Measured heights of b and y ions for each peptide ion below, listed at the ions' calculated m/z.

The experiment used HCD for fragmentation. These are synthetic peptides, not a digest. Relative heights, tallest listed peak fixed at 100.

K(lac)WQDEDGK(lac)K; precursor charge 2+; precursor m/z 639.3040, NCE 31
147.113 52 y1
347.229 17 y2
380.169 2 b5^2+
382.177 2 y6^2+
387.203 80 b2
404.250 62 y3
446.206 7 y7^2+
515.261 21 b3
519.277 24 y4
648.320 29 y5
759.331 3 b5
763.347 67 y6
891.405 100 y7
931.379 9 b7
1077.485 68 y8
1131.495 3 b8

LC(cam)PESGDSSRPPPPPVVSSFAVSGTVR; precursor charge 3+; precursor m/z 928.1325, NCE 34
175.119 32 y1
274.122 23 b2
519.289 9 y5
618.357 8 y6
689.394 12 y7
701.888 8 y14^2+
798.941 6 y16^2+
836.462 8 y8
847.467 7 y17^2+
923.495 8 y9
1010.527 33 y10
1012.550 18 y20^2+
1070.063 7 y21^2+
1089.463 8 b10
1098.574 10 y22^2+
1109.595 14 y11
1142.090 31 y23^2+
1206.611 7 y24^2+
1255.138 100 y25^2+
1305.716 22 y13
1402.769 14 y14
1693.927 10 y17

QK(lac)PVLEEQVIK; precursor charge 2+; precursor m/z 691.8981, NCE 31
147.113 99 y1
260.197 14 y2
329.182 81 b2
359.265 5 y3
384.219 10 b6^2+
448.740 5 b7^2+
487.324 22 y4
527.811 11 y9^2+
562.303 2 b9^2+
616.366 2 y5
745.409 18 y6
767.430 7 b6
858.493 100 y7
957.562 9 y8
1054.614 99 y9

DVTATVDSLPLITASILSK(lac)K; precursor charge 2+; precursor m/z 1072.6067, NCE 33
147.113 18 y1
215.103 14 b2
316.150 31 b3
347.229 8 y2
387.187 12 b4
434.261 14 y3
488.235 13 b5
547.345 12 y4
678.429 11 y12^2+
747.461 17 y6
818.498 8 y7
919.546 30 y8
1242.767 100 y11
1442.883 12 y13
1557.910 16 y14

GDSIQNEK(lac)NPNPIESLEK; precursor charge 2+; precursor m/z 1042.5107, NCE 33
147.113 22 y1
260.088 20 b3
476.271 40 y4
605.314 44 y5
815.451 52 y7
1026.547 100 y9
1140.589 30 y10
1340.706 21 y11

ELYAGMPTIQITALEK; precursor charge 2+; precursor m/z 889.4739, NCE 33
147.113 10 y1
243.134 47 b2
276.155 5 y2
389.239 5 y3
406.197 11 b3
460.277 12 y4
534.256 6 b5
557.329 9 y10^2+
561.324 27 y5
665.296 2 b6
674.408 13 y6
802.467 17 y7
915.551 9 y8
1016.599 7 y9
1113.651 100 y10
1244.692 8 y11
1301.713 22 y12
1372.750 11 y13
1535.814 3 y14

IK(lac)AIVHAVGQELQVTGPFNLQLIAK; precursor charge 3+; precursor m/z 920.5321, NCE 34
147.113 76 y1
218.150 45 y2
314.207 55 b2
331.234 66 y3
385.245 39 b3
400.255 12 y7^2+
444.318 63 y4
522.316 15 y9^2+
572.377 36 y5
609.846 34 b11^2+
805.493 20 b7
904.561 75 b8
907.512 53 b17^2+
961.583 100 b9
1043.625 20 y9
1100.646 25 y10
1201.694 38 y11

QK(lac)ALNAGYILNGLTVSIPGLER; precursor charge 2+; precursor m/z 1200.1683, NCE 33
175.119 14 y1
304.162 3 y2
329.182 22 b2
400.219 25 b3
417.246 1 y3
474.267 4 y4
513.303 4 b4
571.320 100 y5
627.346 4 b5
658.354 1 b12^2+
684.404 10 y6
698.383 3 b6
755.405 2 b7
771.436 30 y7
870.504 14 y8
918.468 2 b8
971.552 22 y9
1031.552 2 b9
1084.636 7 y10
1141.658 27 y11
1255.700 31 y12
1368.785 45 y13
1481.869 24 y14
1628.901 1 b15
1644.932 8 y15
1701.953 30 y16
1772.990 14 y17
1887.033 13 y18

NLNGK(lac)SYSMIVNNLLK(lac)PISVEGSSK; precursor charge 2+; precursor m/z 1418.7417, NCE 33
147.113 1 y1
228.134 9 b2
234.145 5 y2
321.177 4 y3
342.177 6 b3
378.198 16 y4
399.199 6 b4
507.241 22 y5
599.315 4 b5
606.309 6 y6
686.347 2 b6
693.341 33 y7
806.425 2 y8
849.410 1 b7
867.448 2 b15^2+
903.478 100 y9
1067.483 1 b9
1103.594 24 y10
1180.567 2 b10
1216.678 7 y11
1329.762 3 y12
1443.805 3 y13
1557.848 4 y14
1656.917 2 y15

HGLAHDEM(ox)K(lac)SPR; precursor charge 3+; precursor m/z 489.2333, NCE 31
175.119 25 y1
195.088 24 b2
258.638 57 b5^2+
280.164 21 y4^2+
308.172 8 b3
316.151 100 b6^2+
353.681 7 y5^2+
359.204 33 y3
379.209 46 b4
380.672 49 b7^2+
454.190 12 b8^2+
475.716 1 y7^2+
516.268 12 b5
544.245 17 y8^2+
554.248 4 b9^2+
559.320 52 y4
579.764 6 y9^2+
597.764 1 b10^2+
631.295 4 b6
636.306 4 y10^2+
646.290 8 b11^2+
664.817 33 y11^2+
706.355 15 y5
760.337 1 b7
835.398 14 y6
907.373 1 b8
950.425 11 y7
1087.484 1 y8
1107.489 1 b9